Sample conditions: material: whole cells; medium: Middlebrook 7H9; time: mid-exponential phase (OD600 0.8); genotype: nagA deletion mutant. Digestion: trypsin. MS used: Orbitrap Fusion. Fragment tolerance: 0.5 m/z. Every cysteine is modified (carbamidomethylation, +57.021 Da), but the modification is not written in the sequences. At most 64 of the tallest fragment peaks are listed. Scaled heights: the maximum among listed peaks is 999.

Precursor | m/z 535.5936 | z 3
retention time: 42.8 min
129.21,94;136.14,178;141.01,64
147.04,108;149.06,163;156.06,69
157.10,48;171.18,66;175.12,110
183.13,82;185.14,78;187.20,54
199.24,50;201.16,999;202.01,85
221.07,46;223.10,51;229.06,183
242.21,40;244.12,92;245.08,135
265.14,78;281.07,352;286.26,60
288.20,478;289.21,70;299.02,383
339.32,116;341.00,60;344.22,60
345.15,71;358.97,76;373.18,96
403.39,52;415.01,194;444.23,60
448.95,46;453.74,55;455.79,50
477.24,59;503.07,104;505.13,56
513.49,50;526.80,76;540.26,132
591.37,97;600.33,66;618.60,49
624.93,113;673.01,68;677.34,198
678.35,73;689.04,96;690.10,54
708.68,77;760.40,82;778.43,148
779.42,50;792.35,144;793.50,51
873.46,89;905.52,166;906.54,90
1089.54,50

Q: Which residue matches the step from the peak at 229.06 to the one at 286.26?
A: Peak-to-peak difference 57.20; matches glycine (G), residue mass 57.02.

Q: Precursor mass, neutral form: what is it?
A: The value is 1603.759 Da, the product of (m/z − 1.00728) and 3.

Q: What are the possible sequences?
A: DLGADEVIDHHDLR
Chance of being right: 0.99

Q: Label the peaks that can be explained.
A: 175.12: y1, 288.20: y2, 540.26: y4, 677.34: y5, 339.32: y5^2+, 792.35: y6, 905.52: y7, 503.07: y8^2+, 624.93: y10^2+, 689.04: y12^2+, 229.06: b2, 286.26: b3, 455.79: b9-18^2+, 201.16: a2, 678.35: y5 isotope, 793.50: y6 isotope, 906.54: y7 isotope